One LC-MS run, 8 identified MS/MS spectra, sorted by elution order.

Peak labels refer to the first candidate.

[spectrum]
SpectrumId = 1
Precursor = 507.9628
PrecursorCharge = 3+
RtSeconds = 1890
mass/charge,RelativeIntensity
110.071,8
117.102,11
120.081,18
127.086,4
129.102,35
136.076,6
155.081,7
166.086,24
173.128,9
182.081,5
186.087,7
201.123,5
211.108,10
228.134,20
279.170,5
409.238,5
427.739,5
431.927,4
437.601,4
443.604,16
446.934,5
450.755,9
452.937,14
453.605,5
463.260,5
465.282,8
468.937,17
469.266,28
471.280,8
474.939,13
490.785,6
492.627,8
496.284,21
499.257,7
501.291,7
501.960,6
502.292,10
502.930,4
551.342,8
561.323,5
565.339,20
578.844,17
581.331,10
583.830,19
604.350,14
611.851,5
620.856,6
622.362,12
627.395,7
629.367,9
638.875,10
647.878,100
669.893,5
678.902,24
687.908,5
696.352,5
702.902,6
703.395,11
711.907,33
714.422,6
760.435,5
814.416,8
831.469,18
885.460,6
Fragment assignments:
y1: 166.086
y2: 279.170
y5: 581.331
y6: 696.352
y10^2+: 583.830
y11^2+: 647.878
y12^2+: 711.907
y12^3+: 474.939
b2: 228.134
b8^2+: 471.280
b10^2+: 578.844
b11^2+: 622.362
b12^2+: 678.902
y11-H2O^2+: 638.875
y12-H2O^2+: 702.902
y12-NH3^2+: 703.395
b2-NH3: 211.108
b12-H2O^2+: 669.893
precursor-H2O^3+: 501.960
precursor-NH3^3+: 502.292
SL-CO internal: 173.128
SL internal: 201.123
imm(F): 120.081
Top candidate: VQKSRKVDSKSLF (confidence 99%)

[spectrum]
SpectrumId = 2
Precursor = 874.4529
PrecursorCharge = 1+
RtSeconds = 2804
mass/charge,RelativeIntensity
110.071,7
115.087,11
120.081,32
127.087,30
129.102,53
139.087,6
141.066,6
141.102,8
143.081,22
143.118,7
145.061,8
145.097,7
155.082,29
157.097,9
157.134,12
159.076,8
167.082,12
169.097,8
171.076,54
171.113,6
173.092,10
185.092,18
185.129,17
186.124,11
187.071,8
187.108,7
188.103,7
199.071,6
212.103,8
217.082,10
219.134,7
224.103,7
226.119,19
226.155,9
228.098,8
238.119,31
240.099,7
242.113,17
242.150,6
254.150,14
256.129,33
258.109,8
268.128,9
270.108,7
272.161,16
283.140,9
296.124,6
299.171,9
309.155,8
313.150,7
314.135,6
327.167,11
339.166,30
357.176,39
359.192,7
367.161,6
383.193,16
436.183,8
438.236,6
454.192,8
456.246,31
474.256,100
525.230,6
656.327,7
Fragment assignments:
y2: 219.134
y5: 474.256
b2: 185.129
b3: 272.161
b7: 656.327
y4-H2O: 359.192
y5-H2O: 456.246
b4-H2O: 383.193
a2: 157.134
PSA-H2O internal: 238.119
PSA internal: 256.129
SEP-H2O internal: 296.124
SEP internal: 314.135
PSAT internal: 357.176
Top candidate: ALSEPSATV (confidence 98%)

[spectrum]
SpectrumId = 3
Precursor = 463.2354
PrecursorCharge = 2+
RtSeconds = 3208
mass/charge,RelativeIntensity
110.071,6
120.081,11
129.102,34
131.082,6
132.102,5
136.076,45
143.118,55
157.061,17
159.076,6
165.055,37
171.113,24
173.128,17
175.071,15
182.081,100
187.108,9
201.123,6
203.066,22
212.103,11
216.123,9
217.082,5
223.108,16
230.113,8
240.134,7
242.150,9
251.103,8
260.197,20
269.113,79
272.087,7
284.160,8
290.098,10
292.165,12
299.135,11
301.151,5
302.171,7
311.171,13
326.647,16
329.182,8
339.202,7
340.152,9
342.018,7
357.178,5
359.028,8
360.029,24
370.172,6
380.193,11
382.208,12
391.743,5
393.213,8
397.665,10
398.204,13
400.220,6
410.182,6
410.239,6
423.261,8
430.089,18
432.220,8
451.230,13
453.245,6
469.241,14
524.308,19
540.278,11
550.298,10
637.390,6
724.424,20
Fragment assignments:
y1: 182.081
y2: 269.113
b2: 171.113
b3: 242.150
b4: 329.182
b5: 400.220
y2-H2O: 251.103
b4-H2O: 311.171
b5-H2O: 382.208
b6-H2O: 453.245
b7-H2O: 540.278
a2: 143.118
ASA-H2O internal: 212.103
ASA internal: 230.113
ASAA internal: 301.151
imm(Y): 136.076
Top candidate: GLASAASVSY (confidence 99%)
Likely interfering peptide: SDSLTYKL (2+, m/z 463.75): y1 132.102, b2 203.066, y2 260.197, b3 290.098, y3 423.261, y4 524.308, y5 637.390, y6 724.424

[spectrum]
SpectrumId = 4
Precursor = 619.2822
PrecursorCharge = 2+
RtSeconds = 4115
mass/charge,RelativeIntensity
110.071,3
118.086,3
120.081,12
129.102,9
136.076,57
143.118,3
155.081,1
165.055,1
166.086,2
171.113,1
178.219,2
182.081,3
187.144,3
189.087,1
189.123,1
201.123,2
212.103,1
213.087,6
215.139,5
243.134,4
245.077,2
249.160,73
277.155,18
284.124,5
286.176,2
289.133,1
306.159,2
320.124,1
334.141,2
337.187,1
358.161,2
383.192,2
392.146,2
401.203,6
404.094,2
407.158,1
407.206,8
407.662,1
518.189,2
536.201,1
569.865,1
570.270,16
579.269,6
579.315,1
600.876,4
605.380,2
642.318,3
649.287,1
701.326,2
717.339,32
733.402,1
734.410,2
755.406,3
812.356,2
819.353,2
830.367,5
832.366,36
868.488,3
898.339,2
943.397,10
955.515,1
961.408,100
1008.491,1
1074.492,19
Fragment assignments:
y2: 306.159
y3: 407.206
y4: 570.270
y5: 717.339
y6: 832.366
y7: 961.408
y8: 1074.492
b2: 277.155
y2-NH3: 289.133
y7-H2O: 943.397
a2: 249.160
LE-CO internal: 215.139
LE internal: 243.134
ED internal: 245.077
LED internal: 358.161
EDF internal: 392.146
imm(F): 120.081
imm(Y): 136.076
Top candidate: YLEDFYTRM (confidence 99%)

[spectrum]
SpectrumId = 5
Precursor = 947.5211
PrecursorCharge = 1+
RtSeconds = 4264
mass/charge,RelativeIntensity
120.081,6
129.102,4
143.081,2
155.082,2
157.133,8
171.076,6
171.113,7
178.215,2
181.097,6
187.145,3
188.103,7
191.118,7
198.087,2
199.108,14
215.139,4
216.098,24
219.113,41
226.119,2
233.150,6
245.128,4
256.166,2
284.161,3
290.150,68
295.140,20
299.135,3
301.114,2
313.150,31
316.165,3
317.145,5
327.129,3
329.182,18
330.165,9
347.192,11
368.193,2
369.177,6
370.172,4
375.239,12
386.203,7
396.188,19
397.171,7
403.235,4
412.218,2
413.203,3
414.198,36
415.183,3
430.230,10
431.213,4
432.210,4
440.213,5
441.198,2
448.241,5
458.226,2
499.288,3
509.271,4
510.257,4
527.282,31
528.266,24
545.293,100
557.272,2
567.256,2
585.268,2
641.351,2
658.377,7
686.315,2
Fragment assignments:
y2: 233.150
y3: 347.192
y4: 448.241
y5: 545.293
y6: 658.377
b2: 219.113
b3: 290.150
b4: 403.235
y2-H2O: 215.139
y3-H2O: 329.182
y4-H2O: 430.230
y4-NH3: 431.213
y5-H2O: 527.282
y5-NH3: 528.266
y6-NH3: 641.351
a2: 191.118
a4: 375.239
AA internal: 143.081
PT-CO internal: 171.113
PT-H2O internal: 181.097
TN-CO internal: 188.103
TN-H2O internal: 198.087
PT internal: 199.108
TN internal: 216.098
AAI internal: 256.166
PTN-H2O internal: 295.140
TNT-H2O internal: 299.135
PTN internal: 313.150
TNT internal: 317.145
PTNT internal: 414.198
imm(F): 120.081
Top candidate: FAAIPTNTL (confidence 99%)

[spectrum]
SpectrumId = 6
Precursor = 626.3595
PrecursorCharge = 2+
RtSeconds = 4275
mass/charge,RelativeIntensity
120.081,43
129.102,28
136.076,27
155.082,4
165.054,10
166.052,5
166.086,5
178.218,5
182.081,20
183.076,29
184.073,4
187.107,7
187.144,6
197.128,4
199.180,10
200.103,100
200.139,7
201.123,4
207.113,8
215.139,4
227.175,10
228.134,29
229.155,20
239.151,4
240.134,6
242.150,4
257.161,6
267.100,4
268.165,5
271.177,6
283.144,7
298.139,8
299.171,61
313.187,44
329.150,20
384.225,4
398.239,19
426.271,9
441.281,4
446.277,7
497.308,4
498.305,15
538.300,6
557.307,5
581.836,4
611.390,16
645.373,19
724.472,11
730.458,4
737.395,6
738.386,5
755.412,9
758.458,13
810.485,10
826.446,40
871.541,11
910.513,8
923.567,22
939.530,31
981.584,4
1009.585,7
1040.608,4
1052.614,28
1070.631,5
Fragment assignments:
y1: 182.081
y2: 329.150
y6: 755.412
y7: 826.446
y8: 939.530
y9: 1052.614
b2: 200.103
b3: 313.187
b4: 426.271
b5: 497.308
b8: 810.485
b9: 923.567
b10: 1070.631
y6-NH3: 738.386
b2-NH3: 183.076
LL-CO internal: 199.180
LL internal: 227.175
QL internal: 242.150
QK internal: 257.161
LAQK internal: 441.281
KGLF internal: 446.277
imm(F): 120.081
imm(Y): 136.076
Top candidate: AQLLAQKGLFY (confidence 99%)

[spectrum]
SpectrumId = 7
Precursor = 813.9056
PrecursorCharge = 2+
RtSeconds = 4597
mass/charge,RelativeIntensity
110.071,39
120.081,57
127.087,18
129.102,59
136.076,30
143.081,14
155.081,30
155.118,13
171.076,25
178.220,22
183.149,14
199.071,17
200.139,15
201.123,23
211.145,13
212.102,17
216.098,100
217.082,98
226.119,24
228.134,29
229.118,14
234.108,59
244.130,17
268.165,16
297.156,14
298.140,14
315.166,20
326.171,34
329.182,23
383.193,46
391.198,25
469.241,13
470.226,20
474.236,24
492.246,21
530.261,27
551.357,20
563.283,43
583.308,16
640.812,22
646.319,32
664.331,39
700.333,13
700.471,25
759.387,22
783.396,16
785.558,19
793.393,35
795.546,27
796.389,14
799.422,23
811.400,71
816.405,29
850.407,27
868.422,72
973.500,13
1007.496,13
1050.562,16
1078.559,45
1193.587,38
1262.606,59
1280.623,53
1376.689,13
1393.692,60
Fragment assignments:
y2: 234.108
y7: 759.387
y8: 816.405
b2: 244.130
b3: 391.198
b4: 492.246
b5: 563.283
b6: 664.331
b7: 811.400
b8: 868.422
b10: 1078.559
b11: 1193.587
b12: 1280.623
b12^2+: 640.812
b13: 1393.692
y2-H2O: 216.098
y2-NH3: 217.082
y3-H2O: 329.182
b2-H2O: 226.119
b4-H2O: 474.236
b6-H2O: 646.319
b7-H2O: 793.393
b8-H2O: 850.407
b12-H2O: 1262.606
a10: 1050.562
GP-CO internal: 127.087
GP internal: 155.081
PL-CO internal: 183.149
LN-CO internal: 200.139
SL internal: 201.123
PL internal: 211.145
LN internal: 228.134
LD internal: 229.118
GPL internal: 268.165
SLN-H2O internal: 297.156
SLN internal: 315.166
PLD internal: 326.171
GPLD internal: 383.193
imm(F): 120.081
Top candidate: KDFTATFGPLDSLNT (confidence 99%)

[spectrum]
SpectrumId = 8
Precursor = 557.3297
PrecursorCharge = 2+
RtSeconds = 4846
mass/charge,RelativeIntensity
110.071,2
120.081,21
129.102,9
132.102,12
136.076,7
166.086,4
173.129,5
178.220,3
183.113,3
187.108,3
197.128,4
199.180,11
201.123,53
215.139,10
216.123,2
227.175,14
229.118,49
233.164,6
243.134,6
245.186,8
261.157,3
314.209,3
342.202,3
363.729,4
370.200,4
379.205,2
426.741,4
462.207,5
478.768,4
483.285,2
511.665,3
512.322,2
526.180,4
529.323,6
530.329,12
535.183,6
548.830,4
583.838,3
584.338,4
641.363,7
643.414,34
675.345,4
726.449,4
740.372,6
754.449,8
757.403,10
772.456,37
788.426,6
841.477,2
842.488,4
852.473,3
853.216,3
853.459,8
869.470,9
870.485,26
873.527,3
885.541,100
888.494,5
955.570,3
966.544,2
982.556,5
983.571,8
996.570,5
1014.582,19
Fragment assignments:
y1: 132.102
y2: 245.186
y4: 530.329
y5: 643.414
y6: 772.456
y7: 885.541
y8: 1014.582
b2: 229.118
b3: 342.202
b7: 869.470
b8: 982.556
y2-H2O: 227.175
y4-H2O: 512.322
y6-H2O: 754.449
y8-H2O: 996.570
a2: 201.123
a3: 314.209
a7: 841.477
EL-CO internal: 215.139
EL internal: 243.134
Top candidate: VELEIRELL (confidence 99%)
Likely interfering peptide: QLMREVLLL (2+, m/z 557.84): b6 757.403, b7 870.485, y7 873.527, b8 983.571

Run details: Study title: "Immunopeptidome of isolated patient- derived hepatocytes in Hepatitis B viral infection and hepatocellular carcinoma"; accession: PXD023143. The sample was obtained from Homo sapiens. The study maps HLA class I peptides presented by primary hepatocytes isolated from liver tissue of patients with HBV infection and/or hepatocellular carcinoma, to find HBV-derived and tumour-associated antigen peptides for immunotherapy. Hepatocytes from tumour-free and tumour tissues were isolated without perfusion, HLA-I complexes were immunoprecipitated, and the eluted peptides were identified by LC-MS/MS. Recorded for this sample: extract: HLA-I bound peptides (immunoprecipitation). Undigested sample; no protease applied. Instrument and fragmentation method: Orbitrap Fusion Lumos, HCD.